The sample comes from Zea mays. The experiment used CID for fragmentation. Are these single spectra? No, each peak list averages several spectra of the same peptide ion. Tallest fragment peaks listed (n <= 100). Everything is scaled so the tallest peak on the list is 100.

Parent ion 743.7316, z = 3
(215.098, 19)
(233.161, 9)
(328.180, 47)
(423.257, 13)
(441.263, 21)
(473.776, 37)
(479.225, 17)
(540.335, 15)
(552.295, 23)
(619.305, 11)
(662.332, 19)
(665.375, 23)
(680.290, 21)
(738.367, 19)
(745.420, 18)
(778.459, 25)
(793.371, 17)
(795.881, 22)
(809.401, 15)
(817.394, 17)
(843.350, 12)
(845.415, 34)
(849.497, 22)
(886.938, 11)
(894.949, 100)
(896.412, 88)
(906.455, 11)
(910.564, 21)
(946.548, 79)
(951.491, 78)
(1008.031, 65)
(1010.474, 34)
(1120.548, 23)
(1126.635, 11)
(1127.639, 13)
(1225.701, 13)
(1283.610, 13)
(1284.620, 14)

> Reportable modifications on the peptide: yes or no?
No, none to report.

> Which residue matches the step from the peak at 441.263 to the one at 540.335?
Difference 99.072, in line with valine (V) (residue mass 99.068).

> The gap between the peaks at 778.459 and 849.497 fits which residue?
The residue matching the gap of 71.038 is alanine (A), residue mass 71.037.

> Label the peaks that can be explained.
b2: 215.098
b3: 328.180
y3: 423.257
b4: 441.263
y8^2: 473.776
b5: 540.335
y4: 552.295
y5: 665.375
y12^2: 738.367
y6: 778.459
y13^2: 795.881
y14^2: 845.415
y7: 849.497
y15^2: 894.949
y8: 946.548
y16^2: 951.491
y17^2: 1008.031
b10: 1120.548
b11: 1283.610
b11 13C: 1284.620

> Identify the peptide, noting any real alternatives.
DVLIVVDHNDYPALLEYLK [99%]